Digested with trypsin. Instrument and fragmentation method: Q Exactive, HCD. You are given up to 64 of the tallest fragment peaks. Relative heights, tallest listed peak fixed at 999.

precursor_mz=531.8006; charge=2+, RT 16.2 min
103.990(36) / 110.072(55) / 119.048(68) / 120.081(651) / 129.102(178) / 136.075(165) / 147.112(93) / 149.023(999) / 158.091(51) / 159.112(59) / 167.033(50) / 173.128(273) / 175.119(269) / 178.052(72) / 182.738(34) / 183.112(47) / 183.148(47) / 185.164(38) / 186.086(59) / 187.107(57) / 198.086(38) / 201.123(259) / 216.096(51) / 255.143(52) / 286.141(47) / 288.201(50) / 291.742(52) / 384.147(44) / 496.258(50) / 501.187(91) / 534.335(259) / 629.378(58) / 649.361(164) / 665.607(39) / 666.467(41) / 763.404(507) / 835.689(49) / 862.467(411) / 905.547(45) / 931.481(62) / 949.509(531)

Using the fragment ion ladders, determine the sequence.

Precursor (2+) at m/z 531.8006: neutral mass 1061.587 Da.

y ladder, starting at 19.018 for water plus a proton, read from the C-terminus:
y1 175.119: +156.101 = R
y2 288.201: +113.082 = L/I
y4 534.335: +246.134 = a gap that fits F + V (order open)
y5 649.361: +115.026 = D
y6 763.404: +114.043 = N
y7 862.467: +99.063 = V
y8 949.509: +87.042 = S
What remains between the final y ion and the whole peptide (MH+)? 113.08 = L/I

These singly charged ions give only part of the sequence: LSVND{246.134}LR. L stands for leucine or isoleucine, which have the same mass.

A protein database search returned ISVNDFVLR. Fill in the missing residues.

Gap 246.134 -> FV (246.137)
Its calculated mass is 1061.587 Da, and the precursor gives 1061.587.

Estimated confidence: 0.99
Peak labels: 120.081 Imm-F | 158.091 y1-NH3 | 159.112 int SV-CO | 173.128 a2 | 175.119 y1 | 183.112 b2-H2O | 187.107 int SV | 201.123 b2 | 288.201 y2 | 534.335 y4 | 649.361 y5 | 763.404 y6 | 862.467 y7 | 931.481 y8-H2O | 949.509 y8